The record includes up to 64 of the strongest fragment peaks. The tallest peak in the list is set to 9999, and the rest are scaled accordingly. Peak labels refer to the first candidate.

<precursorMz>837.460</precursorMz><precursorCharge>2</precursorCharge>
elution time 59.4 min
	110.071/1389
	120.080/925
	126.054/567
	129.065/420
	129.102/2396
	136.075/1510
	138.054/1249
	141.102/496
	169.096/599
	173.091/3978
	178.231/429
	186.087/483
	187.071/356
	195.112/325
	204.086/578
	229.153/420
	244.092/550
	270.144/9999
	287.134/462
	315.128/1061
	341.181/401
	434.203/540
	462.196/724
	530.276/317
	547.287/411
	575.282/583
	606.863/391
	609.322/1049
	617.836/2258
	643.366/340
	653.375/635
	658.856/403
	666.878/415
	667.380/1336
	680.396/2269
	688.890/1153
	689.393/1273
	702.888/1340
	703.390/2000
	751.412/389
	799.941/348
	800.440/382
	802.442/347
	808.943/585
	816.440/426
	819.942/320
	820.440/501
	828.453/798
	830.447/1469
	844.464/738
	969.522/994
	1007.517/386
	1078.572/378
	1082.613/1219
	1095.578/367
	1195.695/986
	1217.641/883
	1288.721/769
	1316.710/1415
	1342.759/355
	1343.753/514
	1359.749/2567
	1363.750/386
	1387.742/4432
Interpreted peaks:
m/z 173.091: y2
m/z 270.144: y3
m/z 341.181: y4
m/z 667.380: y7
m/z 830.447: y8
m/z 606.863: y11++
m/z 680.396: y12++
m/z 129.065: b2
m/z 186.087: b3
m/z 315.128: b4
m/z 462.196: b5
m/z 575.282: b6
m/z 844.464: b8
m/z 1078.572: b10
m/z 617.836: b11++
m/z 702.888: b13++
m/z 751.412: b14++
m/z 799.941: b15++
m/z 969.522: y9-NH3
m/z 1082.613: y10-NH3
m/z 1195.695: y11-NH3
m/z 1342.759: y12-NH3
m/z 1217.641: b11-NH3
m/z 609.322: b11-NH3++
m/z 1316.710: b12-NH3
m/z 658.856: b12-NH3++
m/z 1387.742: b13-NH3
m/z 287.134: a4
m/z 434.203: a5
m/z 547.287: a6
m/z 828.453: precursor-H2O++
m/z 141.102: int(AP-CO)
m/z 169.096: int(AP)
m/z 187.071: int(GE)
m/z 195.112: int(PP)
m/z 244.092: int(GGE)
m/z 120.080: imm(F)
m/z 136.075: imm(Y)
m/z 703.390: b13++ 13C
m/z 800.440: b15++ 13C
m/z 1343.753: y12-NH3 13C
Peptide matches:
- AGGEFLLRYARVAPPG (0.99)
Molecular formula: C77H120N22O20
Matched intensity: 74%
Cleavages seen: 13 of 15
Protein match: N-acylglucosamine 2-epimerase (RENBP, P51606)
Protein's organism: Homo sapiens
Observed mass: 1672.905 Da
Order not shown by the fragments: A1-G2, L7-R8

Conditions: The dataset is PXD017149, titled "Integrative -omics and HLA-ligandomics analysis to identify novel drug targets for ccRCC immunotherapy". In terms of species, the sample is from Homo sapiens. Sample details: material: tumor tissue; clinical group: clear cell renal cell carcinoma; extract: HLA class II peptides (Tü39 and L243 immunoprecipitation). The peptides were analyzed without enzymatic digestion. Mass spectrometer: LTQ Orbitrap. Fragmentation method: HCD.